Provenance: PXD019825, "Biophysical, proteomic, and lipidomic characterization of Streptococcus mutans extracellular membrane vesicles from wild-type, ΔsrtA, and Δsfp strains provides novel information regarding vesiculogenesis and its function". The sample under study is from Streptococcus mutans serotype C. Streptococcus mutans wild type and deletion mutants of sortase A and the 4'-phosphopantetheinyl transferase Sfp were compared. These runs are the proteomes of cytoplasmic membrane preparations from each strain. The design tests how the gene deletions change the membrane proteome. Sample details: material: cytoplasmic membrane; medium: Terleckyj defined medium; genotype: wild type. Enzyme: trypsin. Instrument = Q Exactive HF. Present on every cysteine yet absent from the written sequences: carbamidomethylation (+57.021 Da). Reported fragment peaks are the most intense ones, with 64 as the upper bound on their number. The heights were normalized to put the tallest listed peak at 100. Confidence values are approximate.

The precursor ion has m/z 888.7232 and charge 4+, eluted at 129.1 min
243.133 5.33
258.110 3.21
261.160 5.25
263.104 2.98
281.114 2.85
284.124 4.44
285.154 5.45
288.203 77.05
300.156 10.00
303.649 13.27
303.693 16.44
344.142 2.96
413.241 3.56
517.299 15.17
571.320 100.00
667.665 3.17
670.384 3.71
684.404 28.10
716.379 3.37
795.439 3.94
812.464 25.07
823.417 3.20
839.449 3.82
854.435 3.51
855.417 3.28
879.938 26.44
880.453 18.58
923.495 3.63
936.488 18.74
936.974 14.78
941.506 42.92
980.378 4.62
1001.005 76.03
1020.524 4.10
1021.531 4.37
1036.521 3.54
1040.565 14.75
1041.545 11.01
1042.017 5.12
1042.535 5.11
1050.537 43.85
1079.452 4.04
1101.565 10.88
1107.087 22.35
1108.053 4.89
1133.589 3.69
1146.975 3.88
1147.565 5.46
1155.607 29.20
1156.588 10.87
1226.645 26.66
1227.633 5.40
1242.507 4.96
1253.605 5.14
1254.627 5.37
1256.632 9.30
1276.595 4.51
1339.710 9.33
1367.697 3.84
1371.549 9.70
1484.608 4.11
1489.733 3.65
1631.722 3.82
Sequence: VANANAALEKHPEIGENLEVLLADVEQIPADIR (prob. 0.90)
Molecular formula: C155H255N43O52; Calculated mass: 3550.8631 Da; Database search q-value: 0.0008; Measured neutral mass: 3550.864 Da
Fragment annotation:
243.133 5.33 internal LE
258.110 3.21 internal EQ
261.160 5.25 unknown
263.104 2.98 unknown
281.114 2.85 unknown
284.124 4.44 internal PAD
285.154 5.45 b(3)
288.203 77.05 y(2)
300.156 10.00 internal EIG
303.649 13.27 unknown
303.693 16.44 unknown
344.142 2.96 internal DVE
413.241 3.56 internal LLAD
517.299 15.17 unknown
571.320 100.00 y(5)
667.665 3.17 b(19)³⁺
670.384 3.71 unknown
684.404 28.10 y(6)
716.379 3.37 unknown
795.439 3.94 y(7)-NH3
812.464 25.07 y(7)
823.417 3.20 unknown
839.449 3.82 unknown
854.435 3.51 b(9)
855.417 3.28 unknown
879.938 26.44 b(17)²⁺
880.453 18.58 unknown
923.495 3.63 y(8)-H2O
936.488 18.74 b(18)²⁺
936.974 14.78 unknown
941.506 42.92 y(8)
980.378 4.62 unknown
1001.005 76.03 b(19)²⁺
1020.524 4.10 unknown
1021.531 4.37 unknown
1036.521 3.54 unknown
1040.565 14.75 y(9)
1041.545 11.01 b(20)-H2O²⁺
1042.017 5.12 b(20)-NH3²⁺
1042.535 5.11 unknown
1050.537 43.85 b(20)²⁺
1079.452 4.04 unknown
1101.565 10.88 b(11)-H2O
1107.087 22.35 b(21)²⁺
1108.053 4.89 unknown
1133.589 3.69 unknown
1146.975 3.88 unknown
1147.565 5.46 unknown
1155.607 29.20 y(10)
1156.588 10.87 unknown
1226.645 26.66 y(11)
1227.633 5.40 unknown
1242.507 4.96 unknown
1253.605 5.14 unknown
1254.627 5.37 unknown
1256.632 9.30 b(24)²⁺
1276.595 4.51 unknown
1339.710 9.33 y(12)
1367.697 3.84 unknown
1371.549 9.70 unknown
1484.608 4.11 unknown
1489.733 3.65 unknown
1631.722 3.82 unknown